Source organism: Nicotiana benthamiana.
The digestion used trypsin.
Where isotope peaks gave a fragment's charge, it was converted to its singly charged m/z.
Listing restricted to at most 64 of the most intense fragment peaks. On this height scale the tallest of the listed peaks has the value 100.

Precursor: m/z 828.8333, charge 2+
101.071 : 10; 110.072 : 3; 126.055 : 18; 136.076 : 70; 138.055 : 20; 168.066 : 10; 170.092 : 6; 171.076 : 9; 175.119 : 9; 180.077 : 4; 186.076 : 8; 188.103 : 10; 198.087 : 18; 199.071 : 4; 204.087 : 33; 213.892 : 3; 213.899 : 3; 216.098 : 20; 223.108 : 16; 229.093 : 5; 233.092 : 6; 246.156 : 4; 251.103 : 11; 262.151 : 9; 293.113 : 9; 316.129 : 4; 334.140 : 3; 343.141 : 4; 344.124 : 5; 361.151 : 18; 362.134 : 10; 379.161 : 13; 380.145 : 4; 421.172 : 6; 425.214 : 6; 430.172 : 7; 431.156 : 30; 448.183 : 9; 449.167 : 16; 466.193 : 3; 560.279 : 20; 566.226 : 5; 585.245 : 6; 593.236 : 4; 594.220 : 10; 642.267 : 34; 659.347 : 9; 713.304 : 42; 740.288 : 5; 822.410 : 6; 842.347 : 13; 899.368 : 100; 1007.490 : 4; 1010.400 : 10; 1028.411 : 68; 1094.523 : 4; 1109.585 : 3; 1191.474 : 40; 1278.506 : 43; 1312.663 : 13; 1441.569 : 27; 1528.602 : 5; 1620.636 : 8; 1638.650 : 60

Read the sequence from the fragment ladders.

Precursor at m/z 828.8333 and 2+, hence neutral mass 1655.652 Da.

In the y series, reading runs from the C-terminus and begins at water plus a proton (19.018):
y1 175.119: +156.101 = R
y2 262.151: +87.032 = S
y3 425.214: +163.063 = Y
y4 585.245: +160.031 = C(+57.02)
y5 642.267: +57.022 = G
y6 713.304: +71.037 = A
y7 842.347: +129.043 = E
y8 899.368: +57.021 = G
y9 1028.411: +129.043 = E
y10 1191.474: +163.063 = Y
y11 1278.506: +87.032 = S
y12 1441.569: +163.063 = Y
y13 1528.602: +87.033 = S
MH+ exceeds the last y ion by 128.06, corresponding to Q

b-ion ladder, read starting at the N-terminus, from a single proton (1.007):
b2 216.098: +215.091 = a gap that could be N + T, or Q + S
b3 379.161: +163.063 = Y
b4 466.193: +87.032 = S

QSYSYEGEAGC[Carbamidomethyl]YSR is the matched peptide, and its calculated mass is 1655.652 Da.

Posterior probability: 0.99
Annotated peaks: y8 = 899.368 | immonium Y = 136.076 | y9 = 1028.411 | y11 = 1278.506 | y6 = 713.304 | y10 = 1191.474 | y5 = 642.267 | y12 = 1441.569 | b2 = 216.098 | b2-H2O = 198.087 | b3-H2O = 361.151 | int. SY-CO = 223.108 | b4-NH3 = 449.167 | y7 = 842.347 | b3 = 379.161 | int. SY = 251.103 | a1 = 101.071 | a2 = 188.103 | y9-H2O = 1010.400 | b3-NH3 = 362.134 | int. YE = 293.113 | b4-H2O = 448.183 | y1 = 175.119 | y2 = 262.151 | y3 = 425.214 | y4 = 585.245 | int. SY-H2O = 233.092 | y13 = 1528.602 | b6-H2O = 740.288 | b2-NH3 = 199.071 | int. SYE = 380.145 | b4 = 466.193